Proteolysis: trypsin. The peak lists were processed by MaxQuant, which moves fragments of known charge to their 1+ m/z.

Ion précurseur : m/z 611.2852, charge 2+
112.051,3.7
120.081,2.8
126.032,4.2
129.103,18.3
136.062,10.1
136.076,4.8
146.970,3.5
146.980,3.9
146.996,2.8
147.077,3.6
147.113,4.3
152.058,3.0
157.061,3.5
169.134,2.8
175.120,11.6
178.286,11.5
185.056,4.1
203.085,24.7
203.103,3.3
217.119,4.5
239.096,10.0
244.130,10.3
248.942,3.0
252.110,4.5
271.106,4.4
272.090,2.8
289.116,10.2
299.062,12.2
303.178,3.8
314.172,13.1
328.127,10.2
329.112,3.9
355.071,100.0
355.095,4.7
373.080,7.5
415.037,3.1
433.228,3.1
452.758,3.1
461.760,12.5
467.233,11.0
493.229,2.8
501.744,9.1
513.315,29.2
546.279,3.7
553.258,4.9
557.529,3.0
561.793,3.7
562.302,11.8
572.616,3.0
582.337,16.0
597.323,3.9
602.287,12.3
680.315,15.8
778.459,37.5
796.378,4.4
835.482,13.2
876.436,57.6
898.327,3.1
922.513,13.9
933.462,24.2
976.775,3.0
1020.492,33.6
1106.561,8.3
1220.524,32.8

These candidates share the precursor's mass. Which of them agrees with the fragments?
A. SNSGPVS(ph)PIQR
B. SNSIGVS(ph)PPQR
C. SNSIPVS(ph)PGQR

Candidate A. Matched ions (b and y): 9 for A, 6 for B and 6 for C.

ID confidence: confident
Ion assignments:
m/z 175.120: y1
m/z 185.056: b2-NH3
m/z 271.106: b3-H2O
m/z 272.090: b3-NH3
m/z 289.116: b3
m/z 303.178: y2
m/z 328.127: b4-H2O
m/z 329.112: b4-NH3
m/z 461.760: y9-H3PO4++
m/z 467.233: y8++
m/z 501.744: y9-H2O++
m/z 513.315: y4
m/z 562.302: precursor-H3PO4++
m/z 582.337: y5-H3PO4
m/z 602.287: precursor-H2O++
m/z 680.315: y5
m/z 778.459: y7-H3PO4
m/z 835.482: y8-H3PO4
m/z 876.436: y7
m/z 922.513: y9-H3PO4
m/z 933.462: y8
m/z 1020.492: y9